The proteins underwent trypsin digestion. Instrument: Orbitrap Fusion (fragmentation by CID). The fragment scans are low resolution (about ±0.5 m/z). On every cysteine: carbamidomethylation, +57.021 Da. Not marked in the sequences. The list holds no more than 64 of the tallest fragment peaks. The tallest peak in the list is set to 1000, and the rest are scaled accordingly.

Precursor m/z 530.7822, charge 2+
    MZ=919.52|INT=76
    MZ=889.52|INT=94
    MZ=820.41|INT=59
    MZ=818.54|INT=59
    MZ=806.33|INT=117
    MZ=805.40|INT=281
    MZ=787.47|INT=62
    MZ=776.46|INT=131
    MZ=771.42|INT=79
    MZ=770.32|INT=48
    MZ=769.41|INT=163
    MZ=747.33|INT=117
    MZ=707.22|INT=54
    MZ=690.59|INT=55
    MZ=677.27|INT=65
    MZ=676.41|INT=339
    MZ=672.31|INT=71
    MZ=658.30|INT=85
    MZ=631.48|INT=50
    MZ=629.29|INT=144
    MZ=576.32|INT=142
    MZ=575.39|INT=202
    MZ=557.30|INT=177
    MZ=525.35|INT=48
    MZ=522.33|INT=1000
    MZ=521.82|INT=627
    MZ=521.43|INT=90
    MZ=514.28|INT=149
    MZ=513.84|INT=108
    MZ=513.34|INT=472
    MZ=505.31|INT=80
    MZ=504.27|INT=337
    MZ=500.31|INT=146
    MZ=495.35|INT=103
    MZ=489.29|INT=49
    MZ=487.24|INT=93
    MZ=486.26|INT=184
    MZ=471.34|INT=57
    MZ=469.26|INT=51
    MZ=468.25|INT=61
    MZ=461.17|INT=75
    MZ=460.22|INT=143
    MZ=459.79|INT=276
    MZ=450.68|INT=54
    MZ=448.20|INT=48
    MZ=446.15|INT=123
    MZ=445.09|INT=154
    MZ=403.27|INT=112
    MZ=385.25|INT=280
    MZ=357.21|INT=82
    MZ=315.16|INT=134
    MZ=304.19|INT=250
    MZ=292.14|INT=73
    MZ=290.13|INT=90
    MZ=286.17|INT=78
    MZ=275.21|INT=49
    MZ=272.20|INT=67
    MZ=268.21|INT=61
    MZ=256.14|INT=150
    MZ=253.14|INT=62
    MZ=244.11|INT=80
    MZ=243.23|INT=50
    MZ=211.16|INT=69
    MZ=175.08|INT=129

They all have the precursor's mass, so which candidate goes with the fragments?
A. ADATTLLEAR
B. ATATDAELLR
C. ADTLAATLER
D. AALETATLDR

D = AALETATLDR. Compare the matched b and y ions: 3 for A, 5 for B, 3 for C and 15 for D.

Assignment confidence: 99%
Fragment annotation: 175.08 -> y1+; 256.14 -> b3+; 272.20 -> y2-H2O+; 290.13 -> y2+; 357.21 -> a4+; 385.25 -> b4+; 403.27 -> y3+; 459.79 -> y8++; 468.25 -> b5-H2O+; 486.26 -> b5+; 495.35 -> y9++; 504.27 -> y4+; 505.31 -> y4+ iso1; 521.82 -> parent-H2O++; 557.30 -> b6+; 575.39 -> y5+; 658.30 -> b7+; 676.41 -> y6+; 677.27 -> y6+ iso1; 771.42 -> b8+; 787.47 -> y7-H2O+; 805.40 -> y7+; 806.33 -> y7+ iso1